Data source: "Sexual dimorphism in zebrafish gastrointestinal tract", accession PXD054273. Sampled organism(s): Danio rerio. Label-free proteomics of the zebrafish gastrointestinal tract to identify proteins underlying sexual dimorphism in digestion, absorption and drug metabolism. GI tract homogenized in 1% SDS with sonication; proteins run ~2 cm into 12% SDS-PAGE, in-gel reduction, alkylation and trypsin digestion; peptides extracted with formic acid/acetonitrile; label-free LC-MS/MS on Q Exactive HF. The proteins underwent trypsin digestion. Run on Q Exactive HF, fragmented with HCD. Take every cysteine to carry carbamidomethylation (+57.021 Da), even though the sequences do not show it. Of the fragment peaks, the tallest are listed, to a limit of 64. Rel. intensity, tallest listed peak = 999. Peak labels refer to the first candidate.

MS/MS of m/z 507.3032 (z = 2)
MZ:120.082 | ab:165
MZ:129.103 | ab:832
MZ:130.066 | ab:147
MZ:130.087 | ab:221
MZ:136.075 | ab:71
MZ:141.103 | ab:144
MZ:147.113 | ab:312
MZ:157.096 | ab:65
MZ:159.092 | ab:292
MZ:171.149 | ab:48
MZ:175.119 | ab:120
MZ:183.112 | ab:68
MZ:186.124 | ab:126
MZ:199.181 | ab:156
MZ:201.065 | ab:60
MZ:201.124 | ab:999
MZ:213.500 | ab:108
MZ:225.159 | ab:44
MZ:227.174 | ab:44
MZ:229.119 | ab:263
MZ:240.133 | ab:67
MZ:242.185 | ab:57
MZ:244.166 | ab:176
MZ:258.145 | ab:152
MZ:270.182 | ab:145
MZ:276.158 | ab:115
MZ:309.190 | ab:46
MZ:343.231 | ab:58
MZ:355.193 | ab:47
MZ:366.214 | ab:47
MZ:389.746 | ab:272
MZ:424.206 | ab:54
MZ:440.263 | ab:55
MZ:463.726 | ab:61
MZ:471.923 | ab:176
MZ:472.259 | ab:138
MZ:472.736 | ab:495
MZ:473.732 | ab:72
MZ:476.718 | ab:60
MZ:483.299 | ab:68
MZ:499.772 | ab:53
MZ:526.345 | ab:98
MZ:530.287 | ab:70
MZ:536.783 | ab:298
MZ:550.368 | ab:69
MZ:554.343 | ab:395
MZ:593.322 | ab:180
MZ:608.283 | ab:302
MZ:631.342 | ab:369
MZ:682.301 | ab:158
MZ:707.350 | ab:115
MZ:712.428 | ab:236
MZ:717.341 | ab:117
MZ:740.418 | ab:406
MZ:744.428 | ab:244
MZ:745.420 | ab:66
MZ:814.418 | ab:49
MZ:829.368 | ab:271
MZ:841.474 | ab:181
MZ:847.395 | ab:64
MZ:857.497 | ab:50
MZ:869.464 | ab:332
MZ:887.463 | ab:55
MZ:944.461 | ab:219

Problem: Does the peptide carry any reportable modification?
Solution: No, none.

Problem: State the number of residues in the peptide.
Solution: 10 residues.

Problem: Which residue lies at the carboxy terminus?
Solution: Lysine (K)

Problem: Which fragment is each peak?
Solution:
y1 +K: 147.113
y2 +P: 244.166
y5 +SAQ: 530.287
y6 +T: 631.342
y7 +I: 744.428
y8 +I: 857.497
b2 +GV: 157.096
b3 +I: 270.182
y1-NH3: 130.087
y3-NH3: 355.193
a2: 129.103
a3: 242.185

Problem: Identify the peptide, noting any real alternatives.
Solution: GVIITSAQPK - 99%

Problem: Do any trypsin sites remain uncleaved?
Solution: The peptide contains none.

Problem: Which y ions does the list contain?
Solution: y1, y2, y5, y6, y7 and y8.

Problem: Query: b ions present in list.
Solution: b2 and b3.